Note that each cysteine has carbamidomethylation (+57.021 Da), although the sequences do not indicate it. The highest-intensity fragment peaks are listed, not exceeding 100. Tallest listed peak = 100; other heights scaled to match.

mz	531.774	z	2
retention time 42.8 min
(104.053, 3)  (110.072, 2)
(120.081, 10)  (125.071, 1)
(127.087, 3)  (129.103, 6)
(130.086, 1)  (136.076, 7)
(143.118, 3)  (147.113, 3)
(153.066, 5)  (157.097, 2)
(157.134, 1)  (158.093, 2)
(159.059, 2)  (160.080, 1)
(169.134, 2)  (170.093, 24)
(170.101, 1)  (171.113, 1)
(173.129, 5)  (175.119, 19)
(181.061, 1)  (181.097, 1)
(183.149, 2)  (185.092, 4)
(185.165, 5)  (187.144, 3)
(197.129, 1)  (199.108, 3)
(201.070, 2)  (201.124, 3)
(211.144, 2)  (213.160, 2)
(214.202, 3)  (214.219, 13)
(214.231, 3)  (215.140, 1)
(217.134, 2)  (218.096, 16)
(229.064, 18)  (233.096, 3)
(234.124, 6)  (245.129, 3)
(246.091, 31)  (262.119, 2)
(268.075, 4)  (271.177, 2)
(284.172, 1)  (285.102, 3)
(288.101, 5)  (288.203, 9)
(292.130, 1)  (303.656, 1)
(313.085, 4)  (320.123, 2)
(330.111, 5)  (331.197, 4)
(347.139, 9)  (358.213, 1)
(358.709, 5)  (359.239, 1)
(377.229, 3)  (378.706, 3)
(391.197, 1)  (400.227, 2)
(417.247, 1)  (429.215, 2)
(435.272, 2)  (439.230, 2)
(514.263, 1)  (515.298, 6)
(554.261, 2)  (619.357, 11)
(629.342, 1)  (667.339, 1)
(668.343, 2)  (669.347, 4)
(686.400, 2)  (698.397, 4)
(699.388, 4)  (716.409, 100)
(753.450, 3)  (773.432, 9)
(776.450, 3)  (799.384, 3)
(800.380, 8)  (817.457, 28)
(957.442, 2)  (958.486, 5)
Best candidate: NMTPSPFLR
Chance of being right: 99%
Mods: none | Elemental formula: C47H75N13O13S | Calculated monoisotopic mass: 1061.5328 Da | Backbone bonds with an ion: 6 of 8 | Precursor neutral mass: 1061.533 Da | Order not shown by the fragments: N1-M2, S5-P6
Peaks accounted for: 716.409 -> y6 | 246.091 -> b2 | 817.457 -> y7 | 175.119 -> y1 | 229.064 -> b2-NH3 | 218.096 -> a2 | 619.357 -> y5 | 120.081 -> imm(F) | 347.139 -> b3 | 288.203 -> y2 | 515.298 -> y4-NH3 | 358.709 -> y6²⁺ | 330.111 -> b3-NH3 | 698.397 -> y6-H2O | 699.388 -> y6-NH3 | 185.092 -> internal-PS | 199.108 -> internal-TP | 104.053 -> imm(M) | 233.096 -> internal-MT | 245.129 -> internal-PF | 429.215 -> internal-PSPF | 158.093 -> y1-NH3 | 271.177 -> y2-NH3 | 217.134 -> internal-PF-CO | 435.272 -> y3 | 157.097 -> internal-PS-CO | 400.227 -> y7-H2O²⁺ | 358.213 -> internal-PFL | 171.113 -> internal-TP-CO | 181.097 -> internal-TP-H2O

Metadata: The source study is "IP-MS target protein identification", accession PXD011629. Conditions of this sample: material: SDS-PAGE gel band of immunoprecipitate; treatment: immunoprecipitation with monoclonal antibody; extract: antibody pull-down, in-gel digest. Protease for the digest: trypsin. Fragmentation | HCD.